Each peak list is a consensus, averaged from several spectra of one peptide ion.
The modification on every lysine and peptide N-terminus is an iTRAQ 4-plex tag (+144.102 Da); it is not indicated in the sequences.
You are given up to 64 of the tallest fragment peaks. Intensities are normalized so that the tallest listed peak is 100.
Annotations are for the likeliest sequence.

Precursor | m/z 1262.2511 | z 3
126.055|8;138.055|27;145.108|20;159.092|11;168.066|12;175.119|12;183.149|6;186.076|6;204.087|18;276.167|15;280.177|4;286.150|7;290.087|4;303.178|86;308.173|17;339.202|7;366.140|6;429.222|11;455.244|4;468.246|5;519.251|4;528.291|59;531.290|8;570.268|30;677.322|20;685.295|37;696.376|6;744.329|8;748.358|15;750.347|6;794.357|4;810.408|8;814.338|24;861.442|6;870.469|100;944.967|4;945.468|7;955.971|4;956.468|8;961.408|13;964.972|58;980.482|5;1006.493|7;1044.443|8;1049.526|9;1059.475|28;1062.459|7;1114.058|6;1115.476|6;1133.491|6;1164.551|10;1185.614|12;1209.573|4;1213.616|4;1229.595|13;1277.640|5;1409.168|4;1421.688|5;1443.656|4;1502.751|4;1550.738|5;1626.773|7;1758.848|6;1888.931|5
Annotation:
- y1, 175.119
- y2, 303.178
- y4, 531.290
- y7, 870.469
- y10, 1185.614
- y13++, 810.408
- y16++, 964.972
- y26++, 1550.738
- b1, 308.173
- b2, 455.244
- b3, 570.268
- b4, 685.295
- b5, 814.338
- b6, 961.408
- b7, 1062.459
- b8, 1133.491
- y2-NH3, 286.150
- y16-H2O++, 955.971
- y16-NH3++, 956.468
- y17-H3PO4++, 1006.493
- y21-H3PO4++, 1213.616
- y22-H3PO4++, 1277.640
- b7-H2O, 1044.443
- b8-H2O, 1115.476
- b11-H2O, 1443.656
- b14-H3PO4, 1758.848
- b23-H3PO4++, 1409.168
- a1, 280.177
- parent-H3PO4+++, 1229.595
- int PPDRYD, 744.329
- cleaved tag, 145.108
ID: YFDDEFTAQSITIT[Phospho]PPDRYDSLDPLELDQR 85% or YFDDEFTAQS[Phospho]ITITPPDRYDSLDPLELDQR 10%
The doubt is over which residue is modified.
PTMs: phosphorylation on T14
Formula: C162[13C]3H247N39[15N]O60P
From protein: RAC-beta serine/threonine-protein kinase (Akt2, Q60823)
Location: 438-467
Species: Mus musculus
Order not shown by the fragments: Q9-T14, P15-D17, R18-D20, S21-D23, P24-E26, L27-D28

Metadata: The origin of the sample is Mus musculus. The peptide ions were fragmented by HCD.